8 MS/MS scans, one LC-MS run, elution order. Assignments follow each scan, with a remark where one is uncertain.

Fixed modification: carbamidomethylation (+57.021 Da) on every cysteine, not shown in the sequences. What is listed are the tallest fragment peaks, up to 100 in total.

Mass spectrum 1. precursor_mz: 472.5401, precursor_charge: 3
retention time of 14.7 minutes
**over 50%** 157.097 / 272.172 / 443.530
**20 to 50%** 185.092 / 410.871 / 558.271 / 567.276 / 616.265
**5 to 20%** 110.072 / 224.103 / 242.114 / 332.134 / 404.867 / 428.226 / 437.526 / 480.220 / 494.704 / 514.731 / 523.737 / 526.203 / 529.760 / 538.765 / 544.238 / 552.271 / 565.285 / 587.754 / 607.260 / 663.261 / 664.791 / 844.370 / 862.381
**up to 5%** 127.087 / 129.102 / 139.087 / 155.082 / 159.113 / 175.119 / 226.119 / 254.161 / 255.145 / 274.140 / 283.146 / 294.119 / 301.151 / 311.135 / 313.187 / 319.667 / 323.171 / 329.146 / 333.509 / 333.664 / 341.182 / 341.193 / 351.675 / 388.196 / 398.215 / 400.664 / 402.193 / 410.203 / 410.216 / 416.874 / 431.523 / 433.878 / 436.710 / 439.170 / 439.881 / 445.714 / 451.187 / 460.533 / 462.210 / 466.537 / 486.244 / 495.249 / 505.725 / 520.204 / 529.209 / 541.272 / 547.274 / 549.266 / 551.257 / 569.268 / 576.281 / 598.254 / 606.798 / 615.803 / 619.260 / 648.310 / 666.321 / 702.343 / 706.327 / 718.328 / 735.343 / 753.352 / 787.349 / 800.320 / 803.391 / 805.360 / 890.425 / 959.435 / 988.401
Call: SPGSVSTHHSS(+79.97)PR (good, 95%)
Bonds covered: 12 of 12
Source protein: Membrane-associated guanylate kinase, WW and PDZ domain-containing protein 2 (MAGI2, Q86UL8)
Protein positions: 875-887
What each peak is:
imm H 110.07
internal PG-CO 127.09
internal PG 155.08
a2+ 157.10
y1+ 175.12
b2+ 185.09
b3-H2O+ 224.10
b3+ 242.11
y2-H2O+ 254.16
y2-NH3+ 255.15
y2+ 272.17
internal SVS 274.14
y5-H3PO4++ 283.15
a4+ 301.15
b4-H2O+ 311.14
b4+ 329.15
y5++ 332.13
internal PGSV 341.18
y3-H3PO4+ 341.19
y6-H3PO4++ 351.68
y6++ 400.66
b5-H2O+ 410.20
y4-H3PO4+ 428.23
y3+ 439.17
p-H3PO4+++ 439.88
y12+++ 443.53
b9++ 445.71
y7++ 451.19
p-H2O+++ 466.54
b10-H2O++ 480.22
y8++ 494.70
y9-H3PO4++ 495.25
b11-H3PO4++ 523.74
y4+ 526.20
y10-H3PO4++ 538.77
y9++ 544.24
y5-H3PO4+ 565.29
y11-H3PO4++ 567.28
y10++ 587.75
y11-H2O++ 607.26
y12-H3PO4++ 615.80
y11++ 616.27
y5+ 663.26
y12++ 664.79
y6-H3PO4+ 702.34
b8-H2O+ 735.34
b8+ 753.35
y6+ 800.32
y7-H3PO4+ 803.39
b10-H2O+ 959.44
y8+ 988.40

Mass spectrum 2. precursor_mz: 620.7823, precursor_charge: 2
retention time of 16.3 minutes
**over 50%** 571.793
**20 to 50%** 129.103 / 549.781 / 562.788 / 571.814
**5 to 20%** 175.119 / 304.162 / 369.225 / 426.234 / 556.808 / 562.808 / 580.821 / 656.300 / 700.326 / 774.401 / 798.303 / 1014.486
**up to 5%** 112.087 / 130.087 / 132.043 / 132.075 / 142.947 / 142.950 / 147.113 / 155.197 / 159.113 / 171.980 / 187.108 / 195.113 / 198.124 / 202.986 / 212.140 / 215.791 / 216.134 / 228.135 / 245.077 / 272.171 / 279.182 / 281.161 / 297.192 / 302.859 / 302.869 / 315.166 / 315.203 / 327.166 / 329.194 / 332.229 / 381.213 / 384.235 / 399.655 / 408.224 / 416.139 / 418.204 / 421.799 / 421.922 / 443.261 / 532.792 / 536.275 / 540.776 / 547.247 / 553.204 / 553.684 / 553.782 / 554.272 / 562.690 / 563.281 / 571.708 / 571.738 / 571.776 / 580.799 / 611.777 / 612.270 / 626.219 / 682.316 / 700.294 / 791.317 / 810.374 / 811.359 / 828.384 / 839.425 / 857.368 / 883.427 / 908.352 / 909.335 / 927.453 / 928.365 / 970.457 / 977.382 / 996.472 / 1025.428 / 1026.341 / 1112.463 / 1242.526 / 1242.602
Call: KSVQPTS(+79.97)EER (tentative, 55%) / KSVQPT(+79.97)SEER (tentative, 45%)
The doubt is over which residue is modified.
Source protein: Septin-9 (SEPTIN9, Q9UHD8)
Protein positions: 326-335
What each peak is (first sequence):
imm R-NH3 112.09
internal SV-CO 159.11
y1+ 175.12
internal SV 187.11
b2-H2O+ 198.12
b2+ 216.13
internal VQ 228.14
b3-H2O+ 297.19
y2+ 304.16
internal SVQ 315.17
b3+ 315.20
internal QPT 327.17
y6++ 399.66
b4-NH3+ 426.23
b4+ 443.26
p-H3PO4++ 571.79
p-H2O++ 611.78
p-NH3++ 612.27
y6-H3PO4+ 700.33
y6+ 798.30
y7-H3PO4+ 828.38
b8-H3PO4+ 839.43
y7-H2O+ 908.35
y7-NH3+ 909.34
y8-H3PO4+ 927.45
y9-H3PO4+ 1014.49
y8+ 1025.43
y9+ 1112.46

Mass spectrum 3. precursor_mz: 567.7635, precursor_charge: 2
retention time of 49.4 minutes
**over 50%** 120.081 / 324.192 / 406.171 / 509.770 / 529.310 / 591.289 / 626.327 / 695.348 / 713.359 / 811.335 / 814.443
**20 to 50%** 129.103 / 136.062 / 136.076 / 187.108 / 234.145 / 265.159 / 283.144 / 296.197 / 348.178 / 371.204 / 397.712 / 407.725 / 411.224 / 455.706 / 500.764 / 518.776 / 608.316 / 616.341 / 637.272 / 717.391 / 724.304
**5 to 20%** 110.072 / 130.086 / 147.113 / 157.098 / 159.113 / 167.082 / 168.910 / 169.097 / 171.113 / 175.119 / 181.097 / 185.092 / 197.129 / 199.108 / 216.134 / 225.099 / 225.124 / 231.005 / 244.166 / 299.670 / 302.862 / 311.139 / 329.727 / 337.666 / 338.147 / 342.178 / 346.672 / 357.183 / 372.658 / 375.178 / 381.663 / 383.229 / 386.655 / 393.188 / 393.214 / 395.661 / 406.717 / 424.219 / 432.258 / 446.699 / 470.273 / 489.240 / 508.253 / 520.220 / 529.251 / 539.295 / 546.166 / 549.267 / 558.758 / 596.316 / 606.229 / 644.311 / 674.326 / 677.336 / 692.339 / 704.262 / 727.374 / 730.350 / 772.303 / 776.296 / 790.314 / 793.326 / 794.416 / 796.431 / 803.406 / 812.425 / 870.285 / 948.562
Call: (-17.03)-QLVSSS(+79.97)VHSK (firm, 99%)
Bonds covered: 8 of 9
Source protein: Cdc42 effector protein 4 (CDC42EP4, Q9H3Q1)
Protein positions: 6-15
What each peak is:
imm H 110.07
y1-H2O+ 129.10
y1-NH3+ 130.09
y1+ 147.11
a2+ 197.13
y2-H2O+ 216.13
b2+ 225.12
y2+ 234.15
a3+ 296.20
b3+ 324.19
y7-H3PO4++ 357.18
y3+ 371.20
a4+ 383.23
b4-H2O+ 393.21
y7++ 406.17
y8-H3PO4++ 406.72
b4+ 411.22
y8-H2O++ 446.70
y8++ 455.71
y4+ 470.27
p-H3PO4++ 518.78
y5-H3PO4+ 539.30
p-H2O++ 558.76
y6-H3PO4+ 626.33
y5+ 637.27
y7-H3PO4+ 713.36
y6+ 724.30
y7-H2O+ 793.33
b8-H3PO4+ 803.41
y7+ 811.34
y8-H3PO4+ 812.43

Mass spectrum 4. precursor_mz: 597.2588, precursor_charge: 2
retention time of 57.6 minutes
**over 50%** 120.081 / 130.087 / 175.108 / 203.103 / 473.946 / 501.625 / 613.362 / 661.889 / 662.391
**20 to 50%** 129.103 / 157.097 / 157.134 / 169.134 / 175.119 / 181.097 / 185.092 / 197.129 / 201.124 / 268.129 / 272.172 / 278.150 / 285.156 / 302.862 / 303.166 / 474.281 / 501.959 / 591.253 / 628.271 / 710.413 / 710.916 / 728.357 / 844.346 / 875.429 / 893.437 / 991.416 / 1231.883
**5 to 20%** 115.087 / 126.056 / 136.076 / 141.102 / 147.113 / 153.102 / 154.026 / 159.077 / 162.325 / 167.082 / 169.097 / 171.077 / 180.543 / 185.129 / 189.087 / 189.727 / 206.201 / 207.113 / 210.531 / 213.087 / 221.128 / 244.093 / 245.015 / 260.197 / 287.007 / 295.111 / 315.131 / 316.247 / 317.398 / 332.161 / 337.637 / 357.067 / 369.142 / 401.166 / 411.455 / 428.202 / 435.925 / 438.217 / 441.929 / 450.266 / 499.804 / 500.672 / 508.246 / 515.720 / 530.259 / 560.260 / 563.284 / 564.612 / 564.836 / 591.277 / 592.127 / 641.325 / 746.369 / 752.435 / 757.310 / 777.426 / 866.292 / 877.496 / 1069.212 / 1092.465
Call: TTFSENLSS(+79.97)K (tentative, 55%) / TTFSENLS(+79.97)SK (tentative, 40%)
The doubt is over which residue is modified.
Source protein: Bridge-like lipid transfer protein family member 1 (BLTP1, Q2LD37)
Protein positions: 1674-1683
What each peak is (first sequence):
imm F 120.08
y1-H2O+ 129.10
y1-NH3+ 130.09
y1+ 147.11
a2+ 175.11
b2-H2O+ 185.09
b2+ 203.10
y3-H3PO4+ 303.17
b3-H2O+ 332.16
y5+ 628.27
y7-H3PO4+ 746.37
y6+ 757.31
y7+ 844.35
y8-H3PO4+ 893.44
y8+ 991.42
y9+ 1092.47

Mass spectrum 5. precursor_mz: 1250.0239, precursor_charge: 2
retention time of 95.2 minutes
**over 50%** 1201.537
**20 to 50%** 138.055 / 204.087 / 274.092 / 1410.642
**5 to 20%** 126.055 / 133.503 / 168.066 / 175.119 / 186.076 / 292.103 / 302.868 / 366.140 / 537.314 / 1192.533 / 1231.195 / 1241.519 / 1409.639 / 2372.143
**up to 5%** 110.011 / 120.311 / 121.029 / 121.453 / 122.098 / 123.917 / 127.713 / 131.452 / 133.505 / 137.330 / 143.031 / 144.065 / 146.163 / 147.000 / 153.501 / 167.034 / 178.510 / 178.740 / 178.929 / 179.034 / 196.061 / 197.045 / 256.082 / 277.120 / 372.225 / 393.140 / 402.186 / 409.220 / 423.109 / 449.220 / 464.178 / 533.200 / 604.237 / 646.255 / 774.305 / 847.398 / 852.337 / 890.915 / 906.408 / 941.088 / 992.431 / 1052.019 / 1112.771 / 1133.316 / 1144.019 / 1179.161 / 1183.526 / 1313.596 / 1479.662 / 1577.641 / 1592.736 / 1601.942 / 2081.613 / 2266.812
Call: DYNAS(+79.97)ASTISPPSSMEEDKFSR (speculative, 30%) / DYNASASTIS(+79.97)PPSSMEEDKFSR (speculative, 25%) / DYNASAS(+79.97)TISPPSSMEEDKFSR (speculative, 20%) / DYNASAST(+79.97)ISPPSSMEEDKFSR (speculative, 10%)
The doubt is over which residue is modified.
Source protein: Microtubule-associated protein 1B (MAP1B, P46821)
Protein positions: 1199-1220
What each peak is (first sequence):
y1+ 175.12
b3+ 393.14
y3+ 409.22
b4+ 464.18
b5-H3PO4+ 533.20
y4+ 537.31
b6-H3PO4+ 604.24
y15-NH3++ 847.40
y16-NH3++ 890.92
b10-H3PO4+ 992.43
p-NH3++ 1241.52
y12+ 1409.64
y12+ isotope 1410.64
y14-NH3+ 1592.74

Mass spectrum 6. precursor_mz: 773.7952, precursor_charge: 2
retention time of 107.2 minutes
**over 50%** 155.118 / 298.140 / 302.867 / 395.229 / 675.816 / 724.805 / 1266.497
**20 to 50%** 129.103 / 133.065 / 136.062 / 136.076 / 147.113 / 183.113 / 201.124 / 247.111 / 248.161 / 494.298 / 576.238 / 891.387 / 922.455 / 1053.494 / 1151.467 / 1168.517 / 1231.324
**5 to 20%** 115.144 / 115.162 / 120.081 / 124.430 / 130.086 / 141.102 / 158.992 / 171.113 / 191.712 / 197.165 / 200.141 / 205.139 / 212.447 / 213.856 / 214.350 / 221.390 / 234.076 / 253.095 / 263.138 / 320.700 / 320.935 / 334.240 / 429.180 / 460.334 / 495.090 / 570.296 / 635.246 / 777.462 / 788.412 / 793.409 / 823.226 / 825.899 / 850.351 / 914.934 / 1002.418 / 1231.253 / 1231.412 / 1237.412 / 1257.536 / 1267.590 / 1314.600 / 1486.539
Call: T(+79.97)VDMES(+79.97)TEVFTK (fair, 65%) / T(+79.97)VDMEST(+79.97)EVFTK (speculative, 35%)
The doubt is over which residue is modified.
Source protein: Alpha-S2-casein (CSN1S2, P02663)
Protein positions: 153-164
What each peak is (first sequence):
imm F 120.08
y1-H2O+ 129.10
y1-NH3+ 130.09
y1+ 147.11
b2-H3PO4+ 183.11
y2+ 248.16
a2+ 253.10
b3-H3PO4+ 298.14
y3+ 395.23
b4-H3PO4+ 429.18
y4+ 494.30
y9++ 576.24
p-H3PO4++ 724.81
y7-H3PO4+ 793.41
y7+ 891.39
y8-H3PO4+ 922.46
y8-H2O+ 1002.42
y9-H3PO4+ 1053.49
y9+ 1151.47
y10-H3PO4+ 1168.52
y10+ 1266.50
y11-H3PO4+ 1267.59

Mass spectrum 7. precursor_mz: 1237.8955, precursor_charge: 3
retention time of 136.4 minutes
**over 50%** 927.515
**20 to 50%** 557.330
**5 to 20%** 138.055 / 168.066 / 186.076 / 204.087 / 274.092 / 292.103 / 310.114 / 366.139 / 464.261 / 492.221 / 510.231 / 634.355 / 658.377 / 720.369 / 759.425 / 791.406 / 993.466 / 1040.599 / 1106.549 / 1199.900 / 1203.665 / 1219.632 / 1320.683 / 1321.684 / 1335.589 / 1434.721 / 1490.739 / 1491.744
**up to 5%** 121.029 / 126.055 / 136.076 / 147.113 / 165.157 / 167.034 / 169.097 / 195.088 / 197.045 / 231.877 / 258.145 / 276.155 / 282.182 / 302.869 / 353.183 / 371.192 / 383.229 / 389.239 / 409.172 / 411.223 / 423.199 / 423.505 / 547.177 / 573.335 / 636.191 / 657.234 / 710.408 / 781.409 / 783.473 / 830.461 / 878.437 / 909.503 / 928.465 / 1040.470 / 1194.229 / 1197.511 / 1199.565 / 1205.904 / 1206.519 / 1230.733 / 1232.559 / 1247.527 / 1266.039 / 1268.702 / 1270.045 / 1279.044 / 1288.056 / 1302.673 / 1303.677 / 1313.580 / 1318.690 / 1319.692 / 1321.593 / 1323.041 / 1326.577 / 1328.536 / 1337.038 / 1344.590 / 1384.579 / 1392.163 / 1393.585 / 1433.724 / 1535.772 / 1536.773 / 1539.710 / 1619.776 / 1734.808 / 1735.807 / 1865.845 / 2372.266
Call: GHDLSPLASDILTNTS(+79.97)GSMDEGDDYLPATTPALEK (tentative, 60%) / GHDLSPLASDILTNTSGS(+79.97)MDEGDDYLPATTPALEK (speculative, 35%)
The doubt is over which residue is modified.
Source protein: Microtubule-associated protein 2 (MAP2, P11137)
Protein positions: 721-755
What each peak is (first sequence):
imm Y 136.08
y1+ 147.11
internal PA 169.10
b2+ 195.09
y2-H2O+ 258.15
y2+ 276.16
internal PLA 282.18
b3-H2O+ 292.10
b3+ 310.11
internal PATT 371.19
internal LPAT 383.23
y3+ 389.24
internal PALE 411.22
b4+ 423.20
y9++ 464.26
b5-H2O+ 492.22
b5+ 510.23
y5+ 557.33
y6+ 658.38
b7+ 720.37
y7+ 759.43
b8+ 791.41
y8+ 830.46
b9+ 878.44
y9-H2O+ 909.50
y9+ 927.52
b10+ 993.47
y10+ 1040.60
b11+ 1106.55
y11+ 1203.67
b12+ 1219.63
b13-H2O+ 1302.67
b13-H2O+ isotope 1303.68
y12+ 1318.69
y12+ isotope 1319.69
b13+ 1320.68
b13+ isotope 1321.68
b26-NH3++ 1384.58
y13+ 1433.72
b14+ 1434.72
y14+ 1490.74
y14+ isotope 1491.74
b15+ 1535.77
y15+ 1619.78
y16+ 1734.81
y16+ isotope 1735.81
y17+ 1865.85

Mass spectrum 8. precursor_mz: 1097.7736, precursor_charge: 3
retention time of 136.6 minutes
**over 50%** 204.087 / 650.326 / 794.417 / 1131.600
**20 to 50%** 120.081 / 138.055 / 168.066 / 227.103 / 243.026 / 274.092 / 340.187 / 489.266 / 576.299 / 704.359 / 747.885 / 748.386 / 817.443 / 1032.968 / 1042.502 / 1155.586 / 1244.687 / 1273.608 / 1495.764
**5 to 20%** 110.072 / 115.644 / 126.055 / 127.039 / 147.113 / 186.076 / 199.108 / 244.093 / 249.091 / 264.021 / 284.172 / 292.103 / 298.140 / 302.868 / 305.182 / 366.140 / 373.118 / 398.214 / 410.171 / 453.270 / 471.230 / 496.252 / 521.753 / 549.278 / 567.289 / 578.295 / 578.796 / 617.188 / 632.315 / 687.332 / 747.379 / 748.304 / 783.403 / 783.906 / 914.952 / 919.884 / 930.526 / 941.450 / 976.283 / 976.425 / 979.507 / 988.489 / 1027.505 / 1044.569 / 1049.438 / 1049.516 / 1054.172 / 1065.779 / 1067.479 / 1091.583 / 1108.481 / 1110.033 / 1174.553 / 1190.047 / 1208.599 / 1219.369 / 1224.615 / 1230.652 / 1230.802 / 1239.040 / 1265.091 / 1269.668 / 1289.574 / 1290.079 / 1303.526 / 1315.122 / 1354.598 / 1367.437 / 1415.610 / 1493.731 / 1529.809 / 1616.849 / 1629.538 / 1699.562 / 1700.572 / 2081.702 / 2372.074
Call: GDMS(+79.97)DEDDENEFFDAPEIITM(+15.99)PENLGHK (good, 90%)
Bonds covered: 8 of 27
Source protein: Oxysterol-binding protein 1 (OSBP, P22059)
Protein positions: 348-375
What each peak is:
imm H 110.07
imm F 120.08
y1+ 147.11
y2+ 284.17
internal APE 298.14
internal PEI 340.19
b4-H3PO4+ 373.12
internal FFD 410.17
internal PEII 453.27
y8++ 471.23
y9++ 521.75
y10++ 578.30
y10++ isotope 578.80
b6-H3PO4+ 617.19
y13++ 747.89
y13++ isotope 748.39
y14++ 783.40
y14++ isotope 783.91
y7+ 794.42
y8+ 941.45
b9-H3PO4+ 976.28
y9+ 1042.50
y10-CH4SO+ 1091.58
y10+ 1155.59
b11-H3PO4+ 1219.37
b15-H3PO4+ 1699.56
b15-H3PO4+ isotope 1700.57

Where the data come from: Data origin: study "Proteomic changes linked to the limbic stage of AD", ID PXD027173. The sample comes from Homo sapiens. Recorded for this sample: material: brain tissue, entorhinal cortex; clinical group: Alzheimer's disease (Braak stage III-IV); extract: Fe(III)-IMAC phosphopeptide enrichment. Proteins were proteolysed with trypsin. Acquired on Q Exactive HF with HCD.